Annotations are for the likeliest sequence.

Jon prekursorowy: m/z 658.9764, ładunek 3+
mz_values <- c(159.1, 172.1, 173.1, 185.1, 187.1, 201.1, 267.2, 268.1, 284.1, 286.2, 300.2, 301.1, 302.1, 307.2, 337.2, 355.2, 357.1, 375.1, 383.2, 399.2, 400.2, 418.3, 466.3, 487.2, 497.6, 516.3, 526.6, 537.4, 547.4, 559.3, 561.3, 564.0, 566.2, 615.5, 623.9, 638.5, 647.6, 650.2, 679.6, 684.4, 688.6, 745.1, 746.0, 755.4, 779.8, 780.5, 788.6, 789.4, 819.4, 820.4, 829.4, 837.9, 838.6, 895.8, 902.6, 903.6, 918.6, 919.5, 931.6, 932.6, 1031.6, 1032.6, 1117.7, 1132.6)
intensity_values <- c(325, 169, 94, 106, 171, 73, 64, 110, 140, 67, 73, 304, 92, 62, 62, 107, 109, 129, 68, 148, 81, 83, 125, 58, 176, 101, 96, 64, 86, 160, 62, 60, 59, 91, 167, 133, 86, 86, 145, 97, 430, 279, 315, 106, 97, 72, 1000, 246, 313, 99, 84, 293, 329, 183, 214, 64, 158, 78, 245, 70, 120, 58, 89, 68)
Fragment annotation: 418.3 y4, 547.4 y5, 684.4 y6, 755.4 y7, 1031.6 y9, 516.3 y9^2, 1132.6 y10, 623.9 y11^2, 688.6 y12^2, 745.1 y13^2, 788.6 y14^2, 837.9 y15^2, 559.3 y15^3, 172.1 b2, 301.1 b3, 487.2 b5, 537.4 b10^2, 284.1 b3-NH3, 383.2 b4-NH3, 902.6 y8 or y16^2, 1032.6 y9 13C
Rank 1: GNEVSIENTEFAHEGVSR [near certain]
PTMs: none | Calculated mass: 1973.9079 Da | Matched intensity: 43% | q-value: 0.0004 | Source protein: Phage tail region protein (Ccel_1502, B8I228) | Location: 128-145 | Organism: Ruminiclostridium cellulolyticum | Order taken from the database: G1-N2, G15-R18

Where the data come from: The sample: organism: Ruminiclostridium cellulolyticum + Desulfovibrio vulgaris + Methanospirillum hungatei + Methanosaeta concilii; strain: H10 + Hildenborough + JF-1 + GP6; material: cells (quad-culture cell pellet); medium: modified VM medium with 10 g/L cellulose. Digestion enzyme: trypsin. Fragmentation by HCD; spectra measured on LTQ Orbitrap Elite. Low-resolution MS/MS; allow 0.5 m/z on fragment masses.